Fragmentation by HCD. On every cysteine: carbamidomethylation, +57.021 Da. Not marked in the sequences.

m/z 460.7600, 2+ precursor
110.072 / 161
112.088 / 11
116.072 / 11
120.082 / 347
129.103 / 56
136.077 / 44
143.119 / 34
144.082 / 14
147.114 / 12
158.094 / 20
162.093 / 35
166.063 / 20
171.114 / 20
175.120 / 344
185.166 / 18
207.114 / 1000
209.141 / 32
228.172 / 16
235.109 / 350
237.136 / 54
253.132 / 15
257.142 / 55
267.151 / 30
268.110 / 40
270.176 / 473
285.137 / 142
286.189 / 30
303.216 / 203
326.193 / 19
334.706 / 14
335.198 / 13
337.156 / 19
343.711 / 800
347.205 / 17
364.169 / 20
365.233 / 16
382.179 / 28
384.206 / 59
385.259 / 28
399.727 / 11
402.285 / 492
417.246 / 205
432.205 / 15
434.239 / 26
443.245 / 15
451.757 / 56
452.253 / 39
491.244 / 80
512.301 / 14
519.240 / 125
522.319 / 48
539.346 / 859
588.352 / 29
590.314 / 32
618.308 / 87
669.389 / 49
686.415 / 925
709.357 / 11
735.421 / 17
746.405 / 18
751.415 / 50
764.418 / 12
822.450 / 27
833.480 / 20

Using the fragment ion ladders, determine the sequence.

Neutral mass 919.505 Da (precursor m/z 460.7600, 2+).

We read the y series from the C-terminus, starting from water plus a proton (19.018):
y1 175.120: +156.102 = R
y2 303.216: +128.096 = K
y3 402.285: +99.069 = V
y4 539.346: +137.061 = H
y5 686.415: +147.069 = F
y6 833.480: +147.065 = F
Between the last y ion and the whole peptide (MH+): 87.03 = S

b series read N-terminus first; origin at a proton (1.007):
b2 235.109: +234.102 = maybe A + Y, or F + S, or H + P; order not shown
b3 382.179: +147.070 = F
b4 519.240: +137.061 = H
b5 618.308: +99.068 = V
b6 746.405: +128.097 = K
Step from the last b ion to MH+ less water: 156.10 = R

SFFHVKR is the matched peptide, and its calculated mass is 919.503 Da.

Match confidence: 0.99
Peaks accounted for:
ion	m/z
imm H	110.072
imm R-NH3	112.088
imm F	120.082
y1-NH3	158.094
y1	175.120
a2	207.114
int. HV-CO	209.141
int. VK	228.172
b2	235.109
int. HV	237.136
int. FH-CO	257.142
y4^2	270.176
int. FH	285.137
y2-NH3	286.189
y2	303.216
y5-NH3^2	335.198
y5^2	343.711
b3-H2O	364.169
int. HVK	365.233
b3	382.179
int. FHV	384.206
y3-NH3	385.259
y3	402.285
y6^2	417.246
int. FFH	432.205
prec-H2O^2	451.757
prec-NH3^2	452.253
a4	491.244
int. FHVK	512.301
b4	519.240
y4-NH3	522.319
y4	539.346
a5	590.314
b5	618.308
y5-NH3	669.389
y5	686.415
b6	746.405
y6	833.480